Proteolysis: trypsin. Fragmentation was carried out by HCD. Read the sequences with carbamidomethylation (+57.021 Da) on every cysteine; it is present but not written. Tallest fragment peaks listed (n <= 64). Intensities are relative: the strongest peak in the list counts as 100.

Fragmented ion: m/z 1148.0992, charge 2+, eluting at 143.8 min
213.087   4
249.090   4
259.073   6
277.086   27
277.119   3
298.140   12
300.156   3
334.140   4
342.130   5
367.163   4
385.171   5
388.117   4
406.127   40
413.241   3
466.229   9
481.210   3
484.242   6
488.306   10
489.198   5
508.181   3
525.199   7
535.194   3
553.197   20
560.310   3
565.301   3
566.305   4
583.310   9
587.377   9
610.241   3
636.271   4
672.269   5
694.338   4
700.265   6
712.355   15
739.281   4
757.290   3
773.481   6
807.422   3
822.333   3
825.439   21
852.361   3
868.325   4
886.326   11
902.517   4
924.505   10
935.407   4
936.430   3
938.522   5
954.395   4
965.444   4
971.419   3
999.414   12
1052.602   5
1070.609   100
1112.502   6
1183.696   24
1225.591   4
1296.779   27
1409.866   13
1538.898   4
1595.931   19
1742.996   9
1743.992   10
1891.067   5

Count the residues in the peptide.
The peptide is 20 residues long.

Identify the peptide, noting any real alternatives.
M[Oxidation]EEFFGEILIPAESVVELVK (0.99)

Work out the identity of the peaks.
y4 = 488.306, y5 = 587.377, y7 = 773.481, y8 = 902.517, y10 = 1070.609, y11 = 1183.696, y12 = 1296.779, y13 = 1409.866, y14 = 1538.898, y15 = 1595.931, y16 = 1742.996, b2 = 277.086, b3 = 406.127, b4 = 553.197, b5 = 700.265, b6 = 757.290, b7 = 886.326, b8 = 999.414, b9 = 1112.502, b10 = 1225.591, y10-18 = 1052.602, b2-64 = 213.087, b2-18 = 259.073, b3-64 = 342.130, b3-18 = 388.117, b4-64 = 489.198, b4-18 = 535.194, b5-64 = 636.271, b6-18 = 739.281, b7-64 = 822.333, b7-18 = 868.325, a2 = 249.090, a4 = 525.199, a5 = 672.269, a8 = 971.419, int EF = 277.119, int PAE = 298.140, int GEI = 300.156, int FGE = 334.140, int PAES = 385.171, int GEIL = 413.241, int EFFG = 481.210, int PAESV = 484.242, int PAESVV = 583.310, y16+i = 1743.992

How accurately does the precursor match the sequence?
The calculated m/z comes out at 1148.0951, for an error of +3.6 ppm.

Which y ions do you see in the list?
y4, y5, y7, y8, y10, y11, y12, y13, y14, y15 and y16.